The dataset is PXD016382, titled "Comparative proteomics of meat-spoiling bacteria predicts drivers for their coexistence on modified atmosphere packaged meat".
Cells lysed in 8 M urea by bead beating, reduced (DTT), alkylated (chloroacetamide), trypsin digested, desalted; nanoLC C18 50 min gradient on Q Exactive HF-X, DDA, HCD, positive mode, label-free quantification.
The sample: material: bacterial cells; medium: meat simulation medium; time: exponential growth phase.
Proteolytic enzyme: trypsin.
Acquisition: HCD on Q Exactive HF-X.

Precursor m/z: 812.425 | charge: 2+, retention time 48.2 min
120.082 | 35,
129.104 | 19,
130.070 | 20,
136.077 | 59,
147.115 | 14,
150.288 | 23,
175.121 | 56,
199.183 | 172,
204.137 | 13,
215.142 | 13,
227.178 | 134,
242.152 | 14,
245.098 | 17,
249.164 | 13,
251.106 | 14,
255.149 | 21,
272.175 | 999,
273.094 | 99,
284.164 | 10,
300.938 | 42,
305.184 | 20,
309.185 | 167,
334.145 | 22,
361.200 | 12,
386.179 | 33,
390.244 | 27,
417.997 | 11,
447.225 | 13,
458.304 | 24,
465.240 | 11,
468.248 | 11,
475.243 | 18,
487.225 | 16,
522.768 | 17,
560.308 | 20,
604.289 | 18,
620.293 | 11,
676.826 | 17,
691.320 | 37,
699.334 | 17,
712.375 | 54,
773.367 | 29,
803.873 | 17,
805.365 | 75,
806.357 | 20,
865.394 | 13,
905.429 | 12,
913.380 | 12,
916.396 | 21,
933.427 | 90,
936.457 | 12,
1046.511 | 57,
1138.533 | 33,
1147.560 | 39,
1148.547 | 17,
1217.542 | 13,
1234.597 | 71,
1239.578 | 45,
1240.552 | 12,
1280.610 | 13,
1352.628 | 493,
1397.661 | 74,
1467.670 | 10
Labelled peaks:
175.12	y(1) +R
361.20	y(2) +W
475.24	y(3) +N
604.29	y(4) +E
691.32	y(5) +S
805.37	y(6) +N
933.43	y(7) +Q
1046.51	y(8) +L
1147.56	y(9) +T
1234.60	y(10) +S
1397.66	y(11) +Y
699.33	y(11) 2+
227.18	b(2) +LI
390.24	b(3) +Y
916.40	y(7)-NH3
560.31	b(5)-H2O
199.18	a(2)
465.24	internal IYST
136.08	Y immonium
Rank 1: LIYSTLQNSENWR - high, 90%
Modifications: none | Theoretical neutral mass: 1622.8053 Da | Bonds covered: 11 of 12 | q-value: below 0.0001 | Source protein: Uncharacterized protein (KIJ07_06575, A0ABS7V425) | Residues: 183-195 | Measured neutral mass: 1622.835 Da | Order not fixed by the main ion series: none